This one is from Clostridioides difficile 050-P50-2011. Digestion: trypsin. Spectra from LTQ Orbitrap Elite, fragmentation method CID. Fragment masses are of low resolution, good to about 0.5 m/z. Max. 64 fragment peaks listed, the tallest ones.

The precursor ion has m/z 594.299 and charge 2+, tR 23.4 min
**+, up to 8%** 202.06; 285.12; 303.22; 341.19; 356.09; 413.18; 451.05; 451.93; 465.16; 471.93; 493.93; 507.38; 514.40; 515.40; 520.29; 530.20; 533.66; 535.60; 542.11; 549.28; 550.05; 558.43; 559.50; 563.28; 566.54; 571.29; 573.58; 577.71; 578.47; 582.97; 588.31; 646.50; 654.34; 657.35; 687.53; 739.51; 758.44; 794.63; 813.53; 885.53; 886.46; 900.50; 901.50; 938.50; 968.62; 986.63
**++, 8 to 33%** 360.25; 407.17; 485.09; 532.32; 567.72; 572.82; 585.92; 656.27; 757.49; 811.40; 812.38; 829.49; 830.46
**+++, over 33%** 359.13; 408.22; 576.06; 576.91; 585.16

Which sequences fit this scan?
SNTQTPTVPDK
Posterior probability: 99%

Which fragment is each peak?
359.13 is y_3, 656.27 is y_6, 757.49 is y_7, 885.53 is y_8, 986.63 is y_9, 202.06 is b_2, 303.22 is b_3, 532.32 is b_5, 829.49 is b_8, 739.51 is y_7-H2O, 968.62 is y_9-H2O, 485.09 is y_9-H2O²⁺, 285.12 is b_3-H2O, 413.18 is b_4-H2O, 811.40 is b_8-H2O, 585.16 is precursor-H2O²⁺, 360.25 is y_3 13C, 657.35 is y_6 13C, 758.44 is y_7 13C, 830.46 is b_8 13C, 886.46 is y_8 13C

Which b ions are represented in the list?
b2, b3, b5 and b8.

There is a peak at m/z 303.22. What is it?
Peak at m/z 303.22, assigned b_3: the first 3 residues (SNT), charge 1+.

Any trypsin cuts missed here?
No missed sites.